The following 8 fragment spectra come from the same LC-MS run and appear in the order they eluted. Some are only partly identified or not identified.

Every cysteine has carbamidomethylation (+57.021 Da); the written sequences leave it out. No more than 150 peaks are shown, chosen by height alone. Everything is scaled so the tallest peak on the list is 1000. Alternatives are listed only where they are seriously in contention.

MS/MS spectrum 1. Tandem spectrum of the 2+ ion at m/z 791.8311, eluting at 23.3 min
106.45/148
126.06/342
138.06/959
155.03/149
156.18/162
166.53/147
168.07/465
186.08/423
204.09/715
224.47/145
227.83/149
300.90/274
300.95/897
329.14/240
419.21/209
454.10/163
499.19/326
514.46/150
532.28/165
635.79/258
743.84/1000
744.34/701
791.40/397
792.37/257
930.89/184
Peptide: unassigned

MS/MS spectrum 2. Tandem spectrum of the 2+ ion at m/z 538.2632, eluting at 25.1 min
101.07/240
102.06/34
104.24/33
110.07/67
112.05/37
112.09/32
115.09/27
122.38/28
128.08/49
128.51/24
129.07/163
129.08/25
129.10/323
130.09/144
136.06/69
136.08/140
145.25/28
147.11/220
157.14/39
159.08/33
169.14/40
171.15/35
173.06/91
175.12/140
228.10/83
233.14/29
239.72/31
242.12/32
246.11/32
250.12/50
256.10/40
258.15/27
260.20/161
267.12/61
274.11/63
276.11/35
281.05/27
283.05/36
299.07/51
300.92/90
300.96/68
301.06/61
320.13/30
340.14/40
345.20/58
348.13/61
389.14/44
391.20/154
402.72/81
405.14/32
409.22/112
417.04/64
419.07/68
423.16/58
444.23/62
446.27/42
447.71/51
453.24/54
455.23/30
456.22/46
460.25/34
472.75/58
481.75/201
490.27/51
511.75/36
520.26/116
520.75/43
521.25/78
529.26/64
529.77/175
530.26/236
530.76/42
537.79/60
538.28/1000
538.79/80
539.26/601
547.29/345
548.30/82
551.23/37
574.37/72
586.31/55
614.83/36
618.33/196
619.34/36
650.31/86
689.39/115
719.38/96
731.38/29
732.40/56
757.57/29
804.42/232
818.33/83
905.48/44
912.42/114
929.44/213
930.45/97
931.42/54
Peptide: no confident match

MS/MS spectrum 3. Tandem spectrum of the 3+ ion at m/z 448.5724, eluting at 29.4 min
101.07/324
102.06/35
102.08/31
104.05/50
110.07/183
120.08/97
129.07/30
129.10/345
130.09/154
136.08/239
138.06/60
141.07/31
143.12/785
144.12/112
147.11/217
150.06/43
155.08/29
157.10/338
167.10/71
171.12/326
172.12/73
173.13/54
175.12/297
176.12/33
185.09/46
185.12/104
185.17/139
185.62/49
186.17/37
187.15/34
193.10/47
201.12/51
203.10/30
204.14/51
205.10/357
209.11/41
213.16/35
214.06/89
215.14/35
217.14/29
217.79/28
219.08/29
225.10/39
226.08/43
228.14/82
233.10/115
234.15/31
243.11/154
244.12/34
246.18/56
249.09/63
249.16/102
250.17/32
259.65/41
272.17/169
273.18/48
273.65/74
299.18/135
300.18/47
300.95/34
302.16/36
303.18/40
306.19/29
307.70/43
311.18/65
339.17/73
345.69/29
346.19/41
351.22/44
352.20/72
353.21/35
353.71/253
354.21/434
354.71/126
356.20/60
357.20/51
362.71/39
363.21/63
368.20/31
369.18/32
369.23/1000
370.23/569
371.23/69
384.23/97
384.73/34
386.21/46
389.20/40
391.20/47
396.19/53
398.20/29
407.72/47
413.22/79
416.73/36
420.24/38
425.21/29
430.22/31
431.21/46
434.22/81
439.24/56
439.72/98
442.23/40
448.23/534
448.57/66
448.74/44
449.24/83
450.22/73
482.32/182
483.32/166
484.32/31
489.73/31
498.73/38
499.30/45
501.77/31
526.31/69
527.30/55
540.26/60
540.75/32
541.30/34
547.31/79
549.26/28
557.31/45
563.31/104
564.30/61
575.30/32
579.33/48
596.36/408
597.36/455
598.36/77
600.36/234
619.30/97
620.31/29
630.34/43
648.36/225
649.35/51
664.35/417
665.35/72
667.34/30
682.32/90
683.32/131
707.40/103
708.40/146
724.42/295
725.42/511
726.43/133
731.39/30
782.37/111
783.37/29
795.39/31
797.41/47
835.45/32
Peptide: no peptide assigned

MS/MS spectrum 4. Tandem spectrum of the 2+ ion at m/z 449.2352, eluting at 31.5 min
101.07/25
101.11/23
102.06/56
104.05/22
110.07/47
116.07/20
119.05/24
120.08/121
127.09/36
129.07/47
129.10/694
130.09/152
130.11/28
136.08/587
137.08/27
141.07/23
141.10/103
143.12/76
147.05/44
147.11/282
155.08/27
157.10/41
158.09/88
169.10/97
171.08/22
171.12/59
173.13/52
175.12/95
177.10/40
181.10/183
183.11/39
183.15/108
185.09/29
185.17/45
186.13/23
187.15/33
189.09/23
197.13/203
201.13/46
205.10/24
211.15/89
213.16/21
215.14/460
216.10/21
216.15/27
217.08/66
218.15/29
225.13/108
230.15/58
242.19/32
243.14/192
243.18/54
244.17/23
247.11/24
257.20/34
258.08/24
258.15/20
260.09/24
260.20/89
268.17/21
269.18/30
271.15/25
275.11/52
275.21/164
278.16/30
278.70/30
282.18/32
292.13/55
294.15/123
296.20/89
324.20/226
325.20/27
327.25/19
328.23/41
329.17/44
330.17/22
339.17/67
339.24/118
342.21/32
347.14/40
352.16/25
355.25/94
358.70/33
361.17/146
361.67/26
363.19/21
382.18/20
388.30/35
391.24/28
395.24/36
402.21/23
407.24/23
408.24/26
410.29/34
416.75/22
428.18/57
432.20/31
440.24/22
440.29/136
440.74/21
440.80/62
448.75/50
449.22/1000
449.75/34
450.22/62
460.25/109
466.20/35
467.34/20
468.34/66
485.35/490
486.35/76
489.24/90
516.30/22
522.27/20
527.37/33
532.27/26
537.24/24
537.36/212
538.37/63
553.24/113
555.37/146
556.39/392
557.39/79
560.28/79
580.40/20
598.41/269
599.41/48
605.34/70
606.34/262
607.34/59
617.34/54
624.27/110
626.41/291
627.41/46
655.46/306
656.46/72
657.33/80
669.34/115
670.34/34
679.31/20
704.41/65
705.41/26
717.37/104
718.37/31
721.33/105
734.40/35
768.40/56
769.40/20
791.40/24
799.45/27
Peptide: YQGGTMLK (confidence 75%) / other (confidence 25%)
Ions assigned:
y1-H2O	129.10
imm. Y	136.08
y1	147.11
y6	606.34
y1-NH3	130.09
y7-NH3	717.37
y2	260.20
y6 13C	607.34
b2	292.13
b2-NH3	275.11
y7	734.40
y7-H2O²⁺	358.70
y2-H2O	242.19
y7-NH3 13C	718.37
y3	391.24
y1-H2O 13C	130.11
imm. Y 13C	137.08
imm. Q	101.07
imm. K	101.11
imm. M	104.05
Probably mixed in: ELVAPIKK (2+, m/z 449.30): b2 243.14, y2 275.21, b3 342.21, y3 388.30, y4 485.35, y5 556.39, y6 655.46

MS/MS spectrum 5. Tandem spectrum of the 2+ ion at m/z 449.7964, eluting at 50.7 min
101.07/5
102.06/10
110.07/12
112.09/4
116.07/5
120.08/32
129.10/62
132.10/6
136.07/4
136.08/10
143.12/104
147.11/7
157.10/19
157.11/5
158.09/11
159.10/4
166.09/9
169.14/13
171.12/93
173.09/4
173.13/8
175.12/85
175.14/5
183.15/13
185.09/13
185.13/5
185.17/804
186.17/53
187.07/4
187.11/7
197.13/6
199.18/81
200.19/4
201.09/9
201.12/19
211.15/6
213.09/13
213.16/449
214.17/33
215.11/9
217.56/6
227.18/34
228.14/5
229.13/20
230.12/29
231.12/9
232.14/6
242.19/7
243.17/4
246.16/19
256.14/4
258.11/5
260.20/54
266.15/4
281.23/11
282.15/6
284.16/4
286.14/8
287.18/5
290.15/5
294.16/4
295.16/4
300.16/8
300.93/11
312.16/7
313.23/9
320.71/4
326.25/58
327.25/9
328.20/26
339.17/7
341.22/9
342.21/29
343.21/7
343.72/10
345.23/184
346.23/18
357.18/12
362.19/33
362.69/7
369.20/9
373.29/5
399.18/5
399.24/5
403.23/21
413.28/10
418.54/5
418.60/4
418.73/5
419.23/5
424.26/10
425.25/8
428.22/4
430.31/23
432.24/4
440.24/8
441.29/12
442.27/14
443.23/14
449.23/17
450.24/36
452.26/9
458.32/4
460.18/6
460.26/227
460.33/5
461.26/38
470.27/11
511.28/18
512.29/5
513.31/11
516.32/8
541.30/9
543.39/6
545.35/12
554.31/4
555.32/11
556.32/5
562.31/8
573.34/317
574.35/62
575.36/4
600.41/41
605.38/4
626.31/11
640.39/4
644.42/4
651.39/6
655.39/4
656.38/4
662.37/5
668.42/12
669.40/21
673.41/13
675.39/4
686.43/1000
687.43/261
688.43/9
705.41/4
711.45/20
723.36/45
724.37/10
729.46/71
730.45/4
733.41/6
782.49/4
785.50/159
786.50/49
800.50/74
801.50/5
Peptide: IVLLDVAR (confidence 98%)
Modified residues: none; Backbone bonds with an ion: 7 of 7; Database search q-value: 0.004
Ions assigned:
y6	686.43
a2	185.17
b2	213.16
y5	573.34
y6 13C	687.43
y4	460.26
y3	345.23
y7	785.50
y1	175.12
int LL-CO	199.18
y5 13C	574.35
b3	326.25
a2 13C	186.17
y7 13C	786.50
y4 13C	461.26
int LL	227.18
b2 13C	214.17
int LLD	342.21
y6-NH3	669.40
y2	246.16
y3 13C	346.23
y4-NH3	443.23
parent-NH3²⁺	441.29
y6-H2O	668.42
y1-NH3	158.09
y6²⁺	343.72
int DV	215.11
y6 13C2	688.43
b3 13C	327.25
int DVA	286.14
int LLD 13C	343.21
int DV-CO	187.11
y1-H2O	157.11
y5²⁺	287.18
int LL-CO 13C	200.19
imm. R-NH3	112.09
Probably mixed in: VAEGLGIKI (2+, m/z 450.29): y1 132.10, b2 171.12, y2 260.20, b3 300.16, b4 357.18, y3 373.29, y4 430.31, b5 470.27, y5 543.39, y6 600.41, y7 729.46, y8 800.50

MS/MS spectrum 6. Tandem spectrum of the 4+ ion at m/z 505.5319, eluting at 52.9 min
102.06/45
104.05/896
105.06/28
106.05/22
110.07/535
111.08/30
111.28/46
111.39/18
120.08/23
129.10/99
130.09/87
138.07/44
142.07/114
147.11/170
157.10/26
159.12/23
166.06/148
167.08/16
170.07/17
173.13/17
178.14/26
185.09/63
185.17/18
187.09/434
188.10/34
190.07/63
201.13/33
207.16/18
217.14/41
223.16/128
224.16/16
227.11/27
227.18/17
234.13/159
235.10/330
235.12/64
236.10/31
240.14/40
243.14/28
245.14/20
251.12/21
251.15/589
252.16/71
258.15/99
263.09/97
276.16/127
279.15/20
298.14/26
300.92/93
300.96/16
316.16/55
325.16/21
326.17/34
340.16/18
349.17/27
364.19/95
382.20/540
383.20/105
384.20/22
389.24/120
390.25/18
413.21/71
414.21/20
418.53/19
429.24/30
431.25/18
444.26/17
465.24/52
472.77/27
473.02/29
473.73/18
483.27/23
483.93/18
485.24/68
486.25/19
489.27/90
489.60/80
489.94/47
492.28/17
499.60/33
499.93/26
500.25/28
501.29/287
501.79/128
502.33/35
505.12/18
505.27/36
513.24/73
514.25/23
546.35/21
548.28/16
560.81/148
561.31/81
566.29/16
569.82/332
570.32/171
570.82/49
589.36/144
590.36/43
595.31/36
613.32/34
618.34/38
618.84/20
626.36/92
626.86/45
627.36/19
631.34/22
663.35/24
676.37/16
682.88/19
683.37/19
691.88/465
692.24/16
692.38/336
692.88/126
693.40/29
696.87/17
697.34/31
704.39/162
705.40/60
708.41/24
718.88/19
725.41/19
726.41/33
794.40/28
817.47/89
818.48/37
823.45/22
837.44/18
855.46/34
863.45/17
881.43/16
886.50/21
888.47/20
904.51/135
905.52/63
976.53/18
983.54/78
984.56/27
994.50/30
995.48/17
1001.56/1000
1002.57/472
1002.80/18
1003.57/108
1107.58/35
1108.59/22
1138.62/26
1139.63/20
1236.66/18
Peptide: MPEVLITPHISGIAEHFK (confidence 90%)
Modified residues: none; Backbone bonds with an ion: 10 of 17; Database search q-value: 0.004
Ions assigned:
y9	1001.56
imm. M	104.05
imm. H	110.07
y9 13C	1002.57
y10²⁺	569.82
y9²⁺	501.29
y10²⁺ 13C	570.32
y1	147.11
y10-H2O²⁺	560.81
y9²⁺ 13C	501.79
y9 13C2	1003.57
int ISG	258.15
y1-H2O	129.10
y1-NH3	130.09
y10-H2O²⁺ 13C	561.31
y9-H2O	983.54
y10²⁺ 13C2	570.82
imm. E	102.06
int ISG-H2O	240.14
y11²⁺	618.34
y5-H2O	613.32
int PEV	326.17
y6-H2O	726.41
imm. H 13C	111.08
y17⁴⁺ 13C	473.02
imm. M 13C	105.06
y17⁴⁺	472.77
y10	1138.62
imm. F	120.08
y5	631.34
y8	888.47
y10 13C	1139.63
y11²⁺ 13C	618.84
y13²⁺	725.41
y13³⁺	483.93
y3	431.25
b16²⁺	863.45
y9-H2O²⁺	492.28
Probably mixed in: MMLHPSIDSLLEK (3+, m/z 505.27): b2 263.09, y2 276.16, y3 389.24, y4 502.33, b4 513.24, y5 589.36, y6 704.39, y7 817.47, y8 904.51

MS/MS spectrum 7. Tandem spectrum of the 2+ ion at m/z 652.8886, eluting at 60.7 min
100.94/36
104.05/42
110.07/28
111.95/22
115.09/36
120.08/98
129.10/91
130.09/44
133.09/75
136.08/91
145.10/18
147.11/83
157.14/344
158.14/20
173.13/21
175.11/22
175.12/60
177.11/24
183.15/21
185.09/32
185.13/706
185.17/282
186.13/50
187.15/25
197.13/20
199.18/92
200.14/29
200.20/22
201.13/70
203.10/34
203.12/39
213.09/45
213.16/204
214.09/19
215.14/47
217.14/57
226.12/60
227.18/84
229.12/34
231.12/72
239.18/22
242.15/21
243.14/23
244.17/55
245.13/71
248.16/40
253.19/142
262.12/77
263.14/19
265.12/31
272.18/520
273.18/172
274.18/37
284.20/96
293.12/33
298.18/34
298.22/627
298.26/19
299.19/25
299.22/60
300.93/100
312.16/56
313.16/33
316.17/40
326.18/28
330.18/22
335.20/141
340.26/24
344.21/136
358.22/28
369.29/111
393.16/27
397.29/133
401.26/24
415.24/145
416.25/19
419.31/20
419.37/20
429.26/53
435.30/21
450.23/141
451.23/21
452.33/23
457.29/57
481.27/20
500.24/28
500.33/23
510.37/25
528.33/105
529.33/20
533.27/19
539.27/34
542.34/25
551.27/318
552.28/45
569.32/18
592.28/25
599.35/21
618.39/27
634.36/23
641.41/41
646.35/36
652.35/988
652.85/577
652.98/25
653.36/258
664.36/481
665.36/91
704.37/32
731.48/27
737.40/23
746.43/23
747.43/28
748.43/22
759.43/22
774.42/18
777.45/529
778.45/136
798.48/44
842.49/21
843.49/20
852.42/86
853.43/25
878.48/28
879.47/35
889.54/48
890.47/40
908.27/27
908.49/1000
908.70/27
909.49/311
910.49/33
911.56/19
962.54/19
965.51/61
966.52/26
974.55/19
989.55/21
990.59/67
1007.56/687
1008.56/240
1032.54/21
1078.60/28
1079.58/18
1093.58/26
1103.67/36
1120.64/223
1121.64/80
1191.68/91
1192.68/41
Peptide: LAIVMILTDSTK (confidence 99%)
Modified residues: none; Backbone bonds with an ion: 11 of 11; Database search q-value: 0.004
Ions assigned:
y8	908.49
b2	185.13
y9	1007.56
b3	298.22
y7	777.45
y6	664.36
a2	157.14
y5	551.27
y8 13C	909.49
int IV-CO	185.17
y9 13C	1008.56
y10	1120.64
int IV	213.16
int AIVM	415.24
y3	335.20
y4	450.23
y7 13C	778.45
int IVM	344.21
b4	397.29
a4	369.29
b5	528.33
int AIV	284.20
int IL-CO	199.18
y1-H2O	129.10
y6 13C	665.36
y11	1191.68
int IL	227.18
y1	147.11
y10 13C	1121.64
int VM	231.12
int MI	245.13
b3 13C	299.22
int IVMI	457.29
int MI-CO	217.14
b2 13C	186.13
int LT	215.14
y5 13C	552.28
y1-NH3	130.09
imm. M	104.05
y11 13C	1192.68
b6	641.41
y8-H2O	890.47
y2	248.16
int VM-CO	203.12
y6-H2O	646.35
y8 13C2	910.49
int MIL	358.22
int LT-CO	187.15
a5	500.33
y7-H2O	759.43
y9-H2O	989.55
y4 13C	451.23
a2 13C	158.14
int LT-H2O	197.13
b5 13C	529.33
int AIVM 13C	416.25
y5-H2O	533.27

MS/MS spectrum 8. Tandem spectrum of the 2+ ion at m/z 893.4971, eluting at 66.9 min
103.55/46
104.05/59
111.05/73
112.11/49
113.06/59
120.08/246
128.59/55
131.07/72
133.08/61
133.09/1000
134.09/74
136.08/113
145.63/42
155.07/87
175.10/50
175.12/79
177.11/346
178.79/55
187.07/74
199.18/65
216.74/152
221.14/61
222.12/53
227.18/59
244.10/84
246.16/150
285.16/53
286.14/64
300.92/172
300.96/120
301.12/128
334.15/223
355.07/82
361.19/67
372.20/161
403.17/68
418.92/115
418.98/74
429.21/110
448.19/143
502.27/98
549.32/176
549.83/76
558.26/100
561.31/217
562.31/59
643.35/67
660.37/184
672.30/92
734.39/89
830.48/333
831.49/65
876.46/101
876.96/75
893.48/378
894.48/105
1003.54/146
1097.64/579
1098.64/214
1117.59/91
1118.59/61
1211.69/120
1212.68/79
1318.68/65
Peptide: no reliable match

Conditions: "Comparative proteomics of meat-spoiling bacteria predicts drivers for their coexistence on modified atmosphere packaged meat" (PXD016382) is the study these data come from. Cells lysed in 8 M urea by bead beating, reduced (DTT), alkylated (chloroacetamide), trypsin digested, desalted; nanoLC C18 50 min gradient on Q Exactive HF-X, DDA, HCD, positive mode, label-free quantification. Experimental condition: material: bacterial cells; medium: meat simulation medium; time: exponential growth phase. Digestion enzyme: trypsin. Tandem mass spectra were obtained on Q Exactive HF-X by means of HCD fragmentation.